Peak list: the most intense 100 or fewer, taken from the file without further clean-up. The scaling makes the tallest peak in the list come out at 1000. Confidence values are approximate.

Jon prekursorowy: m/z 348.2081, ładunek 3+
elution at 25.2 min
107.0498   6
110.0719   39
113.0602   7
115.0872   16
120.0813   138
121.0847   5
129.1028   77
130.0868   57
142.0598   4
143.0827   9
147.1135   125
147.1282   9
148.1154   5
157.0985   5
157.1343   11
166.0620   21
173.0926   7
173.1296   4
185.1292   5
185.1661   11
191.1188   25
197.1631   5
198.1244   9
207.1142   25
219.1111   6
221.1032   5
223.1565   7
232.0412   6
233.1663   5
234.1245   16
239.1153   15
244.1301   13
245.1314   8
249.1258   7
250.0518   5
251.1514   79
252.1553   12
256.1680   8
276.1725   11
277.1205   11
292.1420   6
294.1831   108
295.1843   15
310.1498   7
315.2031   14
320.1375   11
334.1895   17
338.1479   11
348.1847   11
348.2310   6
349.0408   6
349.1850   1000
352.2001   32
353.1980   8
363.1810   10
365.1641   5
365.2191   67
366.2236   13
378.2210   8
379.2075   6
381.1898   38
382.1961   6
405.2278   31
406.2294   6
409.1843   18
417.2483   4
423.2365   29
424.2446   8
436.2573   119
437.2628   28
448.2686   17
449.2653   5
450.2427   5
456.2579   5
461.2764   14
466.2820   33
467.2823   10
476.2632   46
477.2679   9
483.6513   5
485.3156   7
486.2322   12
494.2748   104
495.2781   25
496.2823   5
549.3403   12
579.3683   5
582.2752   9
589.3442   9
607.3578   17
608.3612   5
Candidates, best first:
* IHTAAIAAFK [0.99]
Modified residues: none
Calculated mass: 1041.5971 Da
Precursor mass error: +5.1 ppm
Intensity explained: 51%
Backbone bonds with an ion: 8 of 9
Species: Saccharomyces cerevisiae
Neutral mass: 1041.602 Da
Annotation: 120.0813 = imm(F); 147.1135 = y1; 436.2573 = y4; 294.1831 = y2; 494.2748 = b5; 251.1514 = b2; 129.1028 = y1-H2O; 365.2191 = y3; 130.0868 = y1-NH3; 476.2632 = b5-H2O; 110.0719 = imm(H); 381.1898 = int. HTAA; 466.2820 = a5; 352.2001 = b3; 405.2278 = b4-H2O; 423.2365 = b4; 437.2628 = y4 M+1; 495.2781 = b5 M+1; 334.1895 = b3-H2O; 607.3578 = b6; 115.0872 = int. AA-CO; 295.1843 = y2 M+1; 239.1153 = int. HT; 244.1301 = int. TAA; 366.2236 = y3 M+1; 252.1553 = b2 M+1; 549.3403 = y5; 276.1725 = y2-H2O; 157.1343 = int. AI-CO; 467.2823 = a5 M+1; 589.3442 = b6-H2O; 143.0827 = int. AA; 477.2679 = b5-H2O M+1; 256.1680 = int. AAI; 173.0926 = int. TA; 223.1565 = a2; 310.1498 = int. HTA; 382.1961 = int. HTAA M+1; 292.1420 = int. HTA-H2O; 406.2294 = b4-H2O M+1; 185.1292 = int. AI; 121.0847 = imm(F) M+1; 608.3612 = b6 M+1; 496.2823 = b5 M+2; 221.1032 = int. HT-H2O; 148.1154 = y1 M+1; 456.2579 = y9-H2O 2+

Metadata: Sampled organism(s): Saccharomyces cerevisiae. The sample: material: mitochondria; genotype: fmp40 deletion; method: Orbitrap Exploris 480, DDA positive mode. The peptides result from digestion with trypsin. Frag. method: HCD.